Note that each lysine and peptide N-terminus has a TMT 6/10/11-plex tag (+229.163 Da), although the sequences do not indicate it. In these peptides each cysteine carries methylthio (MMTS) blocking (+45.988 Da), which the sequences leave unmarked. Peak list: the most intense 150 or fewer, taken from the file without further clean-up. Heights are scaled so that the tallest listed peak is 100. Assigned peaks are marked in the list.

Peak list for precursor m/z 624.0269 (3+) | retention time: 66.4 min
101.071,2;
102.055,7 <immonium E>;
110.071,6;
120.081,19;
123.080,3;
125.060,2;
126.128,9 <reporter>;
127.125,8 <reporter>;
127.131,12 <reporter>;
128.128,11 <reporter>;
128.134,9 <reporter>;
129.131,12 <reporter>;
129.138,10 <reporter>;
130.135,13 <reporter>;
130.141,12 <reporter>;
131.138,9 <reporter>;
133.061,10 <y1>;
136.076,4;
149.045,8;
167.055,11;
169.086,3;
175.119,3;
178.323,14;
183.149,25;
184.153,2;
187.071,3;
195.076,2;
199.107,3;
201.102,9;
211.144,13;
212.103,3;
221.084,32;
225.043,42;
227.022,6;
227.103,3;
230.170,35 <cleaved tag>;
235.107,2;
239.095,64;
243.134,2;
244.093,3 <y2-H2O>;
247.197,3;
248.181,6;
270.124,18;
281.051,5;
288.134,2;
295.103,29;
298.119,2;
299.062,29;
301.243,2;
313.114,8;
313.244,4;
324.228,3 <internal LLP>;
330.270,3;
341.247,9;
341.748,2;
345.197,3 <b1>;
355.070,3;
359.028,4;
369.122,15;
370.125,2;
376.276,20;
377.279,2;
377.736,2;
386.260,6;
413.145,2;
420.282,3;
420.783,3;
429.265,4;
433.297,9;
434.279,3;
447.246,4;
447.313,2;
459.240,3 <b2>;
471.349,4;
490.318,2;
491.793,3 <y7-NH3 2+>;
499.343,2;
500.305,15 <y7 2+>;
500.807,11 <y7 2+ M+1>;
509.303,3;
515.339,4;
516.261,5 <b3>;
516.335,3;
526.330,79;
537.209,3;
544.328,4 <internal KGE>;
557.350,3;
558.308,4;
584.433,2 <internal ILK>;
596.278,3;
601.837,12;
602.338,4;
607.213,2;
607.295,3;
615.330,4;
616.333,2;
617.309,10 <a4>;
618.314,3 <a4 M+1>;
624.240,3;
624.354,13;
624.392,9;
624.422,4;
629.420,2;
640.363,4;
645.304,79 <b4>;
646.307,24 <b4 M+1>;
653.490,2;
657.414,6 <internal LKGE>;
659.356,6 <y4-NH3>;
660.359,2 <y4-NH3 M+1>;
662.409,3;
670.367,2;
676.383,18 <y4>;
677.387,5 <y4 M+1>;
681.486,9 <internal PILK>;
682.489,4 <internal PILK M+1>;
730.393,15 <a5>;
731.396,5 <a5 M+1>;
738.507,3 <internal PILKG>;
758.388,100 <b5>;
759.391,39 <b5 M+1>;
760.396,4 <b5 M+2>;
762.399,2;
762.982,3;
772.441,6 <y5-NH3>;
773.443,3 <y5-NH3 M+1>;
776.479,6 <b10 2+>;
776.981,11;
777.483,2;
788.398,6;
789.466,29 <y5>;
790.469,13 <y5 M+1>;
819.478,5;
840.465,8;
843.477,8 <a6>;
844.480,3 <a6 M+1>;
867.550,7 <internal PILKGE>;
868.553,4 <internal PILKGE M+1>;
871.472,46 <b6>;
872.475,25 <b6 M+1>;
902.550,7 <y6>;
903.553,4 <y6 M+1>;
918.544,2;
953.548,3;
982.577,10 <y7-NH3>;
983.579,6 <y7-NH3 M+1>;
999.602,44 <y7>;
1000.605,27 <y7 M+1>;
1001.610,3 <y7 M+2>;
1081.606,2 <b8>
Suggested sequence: DNGELLPILKGEN
Confidence: 99%
Calculated monoisotopic mass: 1869.0613 Da
Mass error: -1.3 ppm
Bonds covered: 11 of 12
Species: Mus musculus
Neutral mass: 1869.059 Da
Residues whose order the peaks leave open: G11-E12

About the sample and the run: The origin of the sample is Mus musculus. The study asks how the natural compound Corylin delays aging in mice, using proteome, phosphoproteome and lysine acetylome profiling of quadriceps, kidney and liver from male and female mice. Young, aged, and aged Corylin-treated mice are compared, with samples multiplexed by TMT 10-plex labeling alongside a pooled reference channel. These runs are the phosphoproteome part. Sample conditions: strain: C57BL/6J; material: quadriceps muscle; extract: TiO2 phosphopeptide enrichment (acetyl-lysine flow-through); sex: female; mixed groups: young, aged, aged + Corylin, pooled reference. enzyme=trypsin. The measurements were made on Orbitrap Fusion Lumos.